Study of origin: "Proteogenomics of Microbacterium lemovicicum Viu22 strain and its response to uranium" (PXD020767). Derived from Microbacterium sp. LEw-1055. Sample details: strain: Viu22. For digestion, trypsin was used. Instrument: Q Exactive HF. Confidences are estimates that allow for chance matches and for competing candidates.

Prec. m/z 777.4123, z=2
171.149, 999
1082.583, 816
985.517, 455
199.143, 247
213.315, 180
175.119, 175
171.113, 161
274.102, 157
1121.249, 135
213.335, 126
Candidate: VVGDTPPTAELEGLR
Posterior probability: 90%
Modified residues: none
Theoretical neutral mass: 1552.8097 Da
Precursor mass error: +0.2 ppm
Explained intensity: 87%
Bonds covered: 4 of 14
Precursor neutral mass: 1552.810 Da
Peak assignments: y1 = 175.12 | y9 = 985.52 | y10 = 1082.58 | b2 = 199.14 | a2 = 171.15 | GL internal = 171.11 | GDT internal = 274.10